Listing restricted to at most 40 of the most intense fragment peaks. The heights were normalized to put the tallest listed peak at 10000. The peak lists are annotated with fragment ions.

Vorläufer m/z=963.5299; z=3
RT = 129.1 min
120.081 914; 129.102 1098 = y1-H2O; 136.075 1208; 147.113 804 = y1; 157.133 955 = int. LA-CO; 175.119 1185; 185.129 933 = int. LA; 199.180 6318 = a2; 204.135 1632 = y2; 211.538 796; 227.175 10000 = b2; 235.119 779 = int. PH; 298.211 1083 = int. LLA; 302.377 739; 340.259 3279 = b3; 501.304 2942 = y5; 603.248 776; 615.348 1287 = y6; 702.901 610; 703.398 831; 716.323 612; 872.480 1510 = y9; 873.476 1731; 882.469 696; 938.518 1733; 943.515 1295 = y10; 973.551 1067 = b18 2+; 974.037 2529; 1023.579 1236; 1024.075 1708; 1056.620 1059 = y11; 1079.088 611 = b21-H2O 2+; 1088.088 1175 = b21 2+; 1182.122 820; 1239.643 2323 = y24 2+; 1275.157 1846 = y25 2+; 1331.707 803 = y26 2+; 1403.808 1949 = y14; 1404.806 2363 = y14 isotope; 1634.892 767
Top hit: LLLANGM[Oxidation]EVALQSEPHLLAGTVNPTVGK, probability 90%
Modifications: oxidation on M7; Calculated mass: 2887.5477 Da; Intensity explained: 71%; Cleavages seen: 12 of 27

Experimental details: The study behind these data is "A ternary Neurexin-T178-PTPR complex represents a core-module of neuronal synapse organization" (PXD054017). The study's record names Mus musculus and Rattus norvegicus. Conditions of this sample: material: brain membrane fraction; treatment: none (input membranes); method: Q Exactive HF-X, HCD top25. enzyme=trypsin. Fragmentation | HCD.